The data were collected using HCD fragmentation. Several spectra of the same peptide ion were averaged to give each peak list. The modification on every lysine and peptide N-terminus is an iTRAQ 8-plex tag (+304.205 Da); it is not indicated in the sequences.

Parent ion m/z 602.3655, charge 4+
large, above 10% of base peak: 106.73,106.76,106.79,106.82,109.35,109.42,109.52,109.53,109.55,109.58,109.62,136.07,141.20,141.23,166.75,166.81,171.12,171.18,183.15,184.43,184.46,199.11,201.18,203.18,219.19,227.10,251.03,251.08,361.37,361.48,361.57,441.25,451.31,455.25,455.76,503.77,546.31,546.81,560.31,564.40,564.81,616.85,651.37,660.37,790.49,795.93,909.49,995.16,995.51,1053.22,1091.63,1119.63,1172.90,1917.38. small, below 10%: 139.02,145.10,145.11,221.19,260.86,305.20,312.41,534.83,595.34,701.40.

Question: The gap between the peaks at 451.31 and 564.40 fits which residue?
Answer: Observed 113.09, residue mass 113.08, matched to leucine or isoleucine (L/I).

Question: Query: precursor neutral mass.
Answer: The value is 2405.433 Da, the product of (m/z − 1.00728) and 4.

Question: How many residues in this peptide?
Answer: Length: 16 residues.

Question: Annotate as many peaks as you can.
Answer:
m/z 136.07: Y immonium
m/z 451.31: y1+
m/z 455.25: b5++
m/z 503.77: b6++
m/z 560.31: b7++
m/z 564.40: y2+
m/z 616.85: b8++
m/z 651.37: b9-H2O++
m/z 660.37: b9++
m/z 701.40: b10-NH3++
m/z 790.49: y4+
m/z 909.49: b5+
m/z 1091.63: a7+
m/z 1119.63: b7+

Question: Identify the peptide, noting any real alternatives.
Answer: YRPGMPILSVVVPEIK
Confidence in the match: 99%

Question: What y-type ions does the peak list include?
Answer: y1, y2 and y4.